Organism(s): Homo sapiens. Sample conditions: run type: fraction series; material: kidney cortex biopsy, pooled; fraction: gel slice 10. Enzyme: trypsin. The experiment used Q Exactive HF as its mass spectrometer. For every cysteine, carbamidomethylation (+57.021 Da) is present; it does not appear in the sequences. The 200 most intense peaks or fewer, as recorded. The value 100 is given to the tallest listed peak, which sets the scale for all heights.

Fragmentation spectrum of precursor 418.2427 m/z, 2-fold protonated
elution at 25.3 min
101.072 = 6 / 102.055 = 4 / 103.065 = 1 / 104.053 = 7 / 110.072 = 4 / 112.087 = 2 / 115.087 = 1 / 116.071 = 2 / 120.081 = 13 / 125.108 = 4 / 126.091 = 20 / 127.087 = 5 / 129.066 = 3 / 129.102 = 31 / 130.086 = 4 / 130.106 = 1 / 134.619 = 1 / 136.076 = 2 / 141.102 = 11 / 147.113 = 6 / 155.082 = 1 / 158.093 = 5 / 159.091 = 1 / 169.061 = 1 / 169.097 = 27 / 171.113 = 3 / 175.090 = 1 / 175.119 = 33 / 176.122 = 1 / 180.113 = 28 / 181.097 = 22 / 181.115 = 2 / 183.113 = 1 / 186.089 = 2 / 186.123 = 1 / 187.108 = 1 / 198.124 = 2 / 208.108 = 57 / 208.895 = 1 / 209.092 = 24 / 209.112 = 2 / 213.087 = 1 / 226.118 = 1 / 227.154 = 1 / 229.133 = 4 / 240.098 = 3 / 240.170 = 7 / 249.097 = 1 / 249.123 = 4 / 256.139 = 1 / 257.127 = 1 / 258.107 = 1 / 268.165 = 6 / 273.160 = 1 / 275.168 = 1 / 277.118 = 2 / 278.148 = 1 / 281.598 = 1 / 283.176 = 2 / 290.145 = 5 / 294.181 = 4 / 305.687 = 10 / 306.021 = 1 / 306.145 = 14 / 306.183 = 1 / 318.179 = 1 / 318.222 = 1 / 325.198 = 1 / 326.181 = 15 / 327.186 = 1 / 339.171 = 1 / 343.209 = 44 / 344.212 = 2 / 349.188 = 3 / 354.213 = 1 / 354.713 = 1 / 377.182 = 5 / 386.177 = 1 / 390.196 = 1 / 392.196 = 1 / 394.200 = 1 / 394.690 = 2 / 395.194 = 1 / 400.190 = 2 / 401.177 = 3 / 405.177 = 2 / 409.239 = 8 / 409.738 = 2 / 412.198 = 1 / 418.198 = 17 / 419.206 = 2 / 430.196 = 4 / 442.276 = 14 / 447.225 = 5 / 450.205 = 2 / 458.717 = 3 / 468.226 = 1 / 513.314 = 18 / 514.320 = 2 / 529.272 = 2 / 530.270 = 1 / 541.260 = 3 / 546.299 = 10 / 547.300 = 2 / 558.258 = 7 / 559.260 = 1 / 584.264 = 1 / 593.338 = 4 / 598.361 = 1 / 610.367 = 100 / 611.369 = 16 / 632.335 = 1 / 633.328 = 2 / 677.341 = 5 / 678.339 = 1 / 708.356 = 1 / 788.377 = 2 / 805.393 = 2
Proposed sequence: QPPAVPAR (99%)
PTMs: none; Formula: C37H62N12O10; Mass error: -0.4 ppm; Backbone bonds with an ion: 6 of 7; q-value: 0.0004; Protein match: Disabled homolog 2 (DAB2, P98082)
Fragment annotation:
101.072 a1
112.087 imm. R-NH3
141.102 internal PA-CO
158.093 y1-NH3
169.097 internal PA
171.113 internal AV
175.119 y1
176.122 y1+i
198.124 a2
208.108 b2-H2O
209.092 b2-NH3
209.112 b2-H2O+i
226.118 b2
268.165 internal PAV
305.687 y6²⁺
306.145 b3-NH3
325.198 y3-H2O
326.181 y3-NH3
327.186 y3-NH3+i
343.209 y3
344.212 y3+i
354.213 y7²⁺
354.713 y7²⁺+i
377.182 b4-NH3
409.239 precursor-H2O²⁺
409.738 precursor-H2O²⁺+i
442.276 y4
513.314 y5
514.320 y5+i
593.338 y6-NH3
610.367 y6
611.369 y6+i